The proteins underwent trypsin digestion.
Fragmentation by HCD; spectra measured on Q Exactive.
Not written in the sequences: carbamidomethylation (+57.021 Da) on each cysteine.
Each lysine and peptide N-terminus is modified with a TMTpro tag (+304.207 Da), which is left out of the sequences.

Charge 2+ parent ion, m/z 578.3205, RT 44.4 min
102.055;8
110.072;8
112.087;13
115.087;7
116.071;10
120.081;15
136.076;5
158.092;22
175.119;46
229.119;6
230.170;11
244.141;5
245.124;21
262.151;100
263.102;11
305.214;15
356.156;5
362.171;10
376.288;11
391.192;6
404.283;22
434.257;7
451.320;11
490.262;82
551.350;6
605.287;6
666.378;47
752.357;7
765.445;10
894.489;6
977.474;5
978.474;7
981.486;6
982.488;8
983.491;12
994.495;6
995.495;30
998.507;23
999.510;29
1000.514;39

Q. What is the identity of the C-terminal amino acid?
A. R, arginine.

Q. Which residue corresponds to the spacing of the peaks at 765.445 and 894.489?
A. For a gap of 129.044, the match is glutamate (E), with residue mass 129.043.

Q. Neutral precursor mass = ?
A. 1154.626 Da. Working: subtract the proton mass 1.00728 from the m/z, then multiply by 2.

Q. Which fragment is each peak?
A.
175.119,y1+
262.151,y2+
391.192,y3+
490.262,y4+
605.287,y5+
752.357,y6+
404.283,b1+
551.350,b2+
666.378,b3+
765.445,b4+
894.489,b5+
158.092,y1-NH3+
244.141,y2-H2O+
245.124,y2-NH3+
376.288,a1+
229.119,int(VE)
263.102,int(FD)
362.171,int(FDV)
102.055,Imm-E
112.087,Imm-R-NH3
120.081,Imm-F
305.214,tag ion

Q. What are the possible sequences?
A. VFDVESR 0.99

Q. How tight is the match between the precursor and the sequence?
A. Using the theoretical m/z of 578.3201, one obtains an error of +0.7 ppm.